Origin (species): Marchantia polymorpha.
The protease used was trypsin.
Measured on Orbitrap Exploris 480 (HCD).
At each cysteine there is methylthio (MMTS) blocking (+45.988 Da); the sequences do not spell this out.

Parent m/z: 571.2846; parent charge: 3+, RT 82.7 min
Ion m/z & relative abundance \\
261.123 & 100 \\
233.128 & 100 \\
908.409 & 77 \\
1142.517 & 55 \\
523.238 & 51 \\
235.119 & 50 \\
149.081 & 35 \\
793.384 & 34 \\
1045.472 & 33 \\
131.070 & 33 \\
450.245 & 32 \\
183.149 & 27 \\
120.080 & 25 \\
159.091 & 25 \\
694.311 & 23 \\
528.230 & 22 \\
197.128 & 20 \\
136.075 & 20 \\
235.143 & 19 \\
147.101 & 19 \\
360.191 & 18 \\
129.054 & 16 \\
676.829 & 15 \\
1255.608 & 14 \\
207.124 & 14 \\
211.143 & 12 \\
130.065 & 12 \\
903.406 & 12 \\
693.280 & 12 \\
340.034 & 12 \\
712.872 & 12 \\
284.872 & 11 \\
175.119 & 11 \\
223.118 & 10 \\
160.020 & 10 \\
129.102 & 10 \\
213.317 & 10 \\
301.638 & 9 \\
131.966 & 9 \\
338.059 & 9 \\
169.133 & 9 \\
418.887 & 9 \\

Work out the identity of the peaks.
175.119 y1 +R; 450.245 y4 +FGA; 694.311 y6 +ED; 793.384 y7 +V; 908.409 y8 +D; 1045.472 y9 +H; 523.238 y9++; 1142.517 y10 +P; 1255.608 y11 +L; 676.829 y12++ +P; 261.123 b2 +PY; 360.191 b3 +V; 233.128 a2; 169.133 internal-VP-CO; 183.149 internal-PL-CO; 197.128 internal-VP; 207.124 internal-PH-CO; 211.143 internal-PL; 235.119 internal-PH; 693.280 internal-PHDVED; 120.080 F immonium; 136.075 Y immonium

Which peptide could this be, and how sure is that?
1) PYVPLPHDVEDFGAR (0.99)

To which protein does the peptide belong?
Uncharacterized protein (AXG93_938s1040, A0A176VRJ9), residues 1617 to 1631 (other genes whose proteins hold it: 1).